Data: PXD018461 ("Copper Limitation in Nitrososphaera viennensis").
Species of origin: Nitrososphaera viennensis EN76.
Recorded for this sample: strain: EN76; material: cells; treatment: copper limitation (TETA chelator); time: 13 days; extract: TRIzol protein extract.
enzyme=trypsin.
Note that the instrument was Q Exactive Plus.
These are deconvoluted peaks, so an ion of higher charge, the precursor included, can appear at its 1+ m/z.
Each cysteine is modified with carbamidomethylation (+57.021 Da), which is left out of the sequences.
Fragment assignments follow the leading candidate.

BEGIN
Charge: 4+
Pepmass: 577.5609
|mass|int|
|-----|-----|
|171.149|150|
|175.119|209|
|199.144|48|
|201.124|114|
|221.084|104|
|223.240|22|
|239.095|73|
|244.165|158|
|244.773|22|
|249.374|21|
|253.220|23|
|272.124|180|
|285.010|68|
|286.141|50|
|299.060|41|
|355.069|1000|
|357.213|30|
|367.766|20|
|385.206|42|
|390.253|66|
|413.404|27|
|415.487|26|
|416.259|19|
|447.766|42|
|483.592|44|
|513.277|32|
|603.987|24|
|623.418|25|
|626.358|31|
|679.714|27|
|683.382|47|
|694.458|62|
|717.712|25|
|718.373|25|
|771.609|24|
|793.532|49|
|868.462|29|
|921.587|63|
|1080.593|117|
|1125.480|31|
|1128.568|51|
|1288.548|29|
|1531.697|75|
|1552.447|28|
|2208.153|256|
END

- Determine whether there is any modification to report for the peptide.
  No, none to report.

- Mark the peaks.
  {"175.119": "y1", "390.253": "y6^2+", "447.766": "y7^2+", "1080.593": "y9", "483.592": "y12^3+", "603.987": "y15^3+", "717.712": "y18^3+", "2208.153": "y19", "272.124": "b3", "385.206": "b4", "357.213": "a4", "286.141": "internal GDI"}

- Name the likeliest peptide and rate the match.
  VGDIIVFDRPDGEDRVIVHR
Confidence: confident

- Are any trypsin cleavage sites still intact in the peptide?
  1 skipped, after R15.